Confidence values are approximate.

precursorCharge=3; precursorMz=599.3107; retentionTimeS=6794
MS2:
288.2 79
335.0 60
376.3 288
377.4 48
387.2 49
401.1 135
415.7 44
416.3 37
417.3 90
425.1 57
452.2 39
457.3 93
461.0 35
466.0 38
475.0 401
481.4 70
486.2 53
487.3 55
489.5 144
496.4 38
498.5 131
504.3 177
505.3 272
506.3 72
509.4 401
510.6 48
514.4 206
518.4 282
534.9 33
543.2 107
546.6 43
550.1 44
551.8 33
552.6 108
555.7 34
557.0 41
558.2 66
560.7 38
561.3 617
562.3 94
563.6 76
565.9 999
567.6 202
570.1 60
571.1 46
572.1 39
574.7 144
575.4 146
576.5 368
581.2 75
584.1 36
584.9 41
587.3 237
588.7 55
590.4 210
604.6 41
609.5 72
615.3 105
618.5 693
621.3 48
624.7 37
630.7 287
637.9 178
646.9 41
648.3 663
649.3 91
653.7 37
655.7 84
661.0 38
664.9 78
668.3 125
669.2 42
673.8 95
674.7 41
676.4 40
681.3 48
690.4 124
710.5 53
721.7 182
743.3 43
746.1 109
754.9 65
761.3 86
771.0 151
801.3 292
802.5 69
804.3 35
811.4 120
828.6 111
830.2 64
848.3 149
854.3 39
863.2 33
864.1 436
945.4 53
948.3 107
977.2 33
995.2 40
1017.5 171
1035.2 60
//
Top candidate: [TMT6plex]-AQEGWFSLSGSELR
Estimated confidence: 0.99
Molecular formula: C77[13C]4H123N20[15N]O25
Theoretical neutral mass: 1794.9104 Da
Mass error: -0.0 ppm
Explained intensity: 49%
Source protein: Arf-GAP with Rho-GAP domain, ANK repeat and PH domain-containing protein 1 (ARAP1, Q96P48)
Residues: 879-892
Measured neutral mass: 1794.910 Da
Order taken from the database: A1-E3
Fragment ions:
y(2) +LR 288.2
y(3) +E 417.3
y(4) +S 504.3
y(5) +G 561.3
y(6) +S 648.3
y(7) +L 761.3
y(8) +S 848.3
y(9)^2+ +F 498.5
b(3) +[TMT6plex]-AQE 558.2
b(4) +G 615.3
b(5) +W 801.3
b(6) +F 948.3
b(7)^2+ +S 518.4
b(8)^2+ +L 574.7
b(9)^2+ +S 618.5
b(11)^2+ +GS 690.4
b(13)^2+ +EL 811.4
y(5)-18 543.2
b(7)-18 1017.5
b(7)-18^2+ 509.4
b(8)-18^2+ 565.9
b(10)-18^2+ 637.9
a(4) 587.3
a(2) or b(5)^2+ 401.1
y(5) isotope 562.3
y(6) isotope 649.3
b(5) isotope 802.5

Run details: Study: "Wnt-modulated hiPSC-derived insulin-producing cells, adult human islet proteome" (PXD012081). Species: Homo sapiens. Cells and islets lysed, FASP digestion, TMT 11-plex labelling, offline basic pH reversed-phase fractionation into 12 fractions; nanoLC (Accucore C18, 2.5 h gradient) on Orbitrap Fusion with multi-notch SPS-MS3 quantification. Sample details: run type: fraction series; material: hiPSC-derived pancreatic endocrine cells and adult pancreatic islets (mixed in TMT pool); extract: basic pH reversed-phase peptide fraction. Digest: trypsin. The mass spectrometer used was Orbitrap Fusion, with CID as the fragmentation method. Fragment m/z values are accurate only to about 0.5.